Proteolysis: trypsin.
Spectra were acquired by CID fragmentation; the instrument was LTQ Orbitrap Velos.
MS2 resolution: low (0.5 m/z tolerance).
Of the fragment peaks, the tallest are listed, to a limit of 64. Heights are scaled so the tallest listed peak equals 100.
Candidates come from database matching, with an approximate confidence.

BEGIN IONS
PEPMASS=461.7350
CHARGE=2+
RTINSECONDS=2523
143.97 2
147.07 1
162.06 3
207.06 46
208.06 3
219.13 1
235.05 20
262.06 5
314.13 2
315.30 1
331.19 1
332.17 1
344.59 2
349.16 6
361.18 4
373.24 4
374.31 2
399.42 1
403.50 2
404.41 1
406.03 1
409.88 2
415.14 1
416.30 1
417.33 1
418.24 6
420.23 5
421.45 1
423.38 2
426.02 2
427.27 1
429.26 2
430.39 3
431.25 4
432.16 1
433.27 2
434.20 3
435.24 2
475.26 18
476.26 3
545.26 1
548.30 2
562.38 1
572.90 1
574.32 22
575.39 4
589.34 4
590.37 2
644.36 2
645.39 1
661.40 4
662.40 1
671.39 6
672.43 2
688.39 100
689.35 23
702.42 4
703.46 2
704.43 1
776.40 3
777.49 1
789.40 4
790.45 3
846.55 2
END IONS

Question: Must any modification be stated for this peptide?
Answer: None to report.

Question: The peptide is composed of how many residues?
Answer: Its length is 8 residues.

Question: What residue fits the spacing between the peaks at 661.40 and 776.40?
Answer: The residue matching the gap of 115.00 is aspartate (D), residue mass 115.03.

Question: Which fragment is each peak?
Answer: 262.06 (y2 +DK), 361.18 (y3 +V), 475.26 (y4 +N), 574.32 (y5 +V), 688.39 (y6 +N), 418.24 (y7 2+ +F), 235.05 (b2 +SF), 349.16 (b3 +N), 661.40 (b6 +VNV), 776.40 (b7 +D), 671.39 (y6-NH3), 431.25 (b4-NH3), 207.06 (a2), 420.23 (a4), 432.16 (b4-NH3 M+1), 476.26 (y4 M+1), 575.39 (y5 M+1), 662.40 (b6 M+1), 672.43 (y6-NH3 M+1), 689.35 (y6 M+1), 777.49 (b7 M+1)

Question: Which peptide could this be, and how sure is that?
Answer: SFNVNVDK
Estimated confidence: 0.99

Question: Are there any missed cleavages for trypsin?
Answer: No missed sites.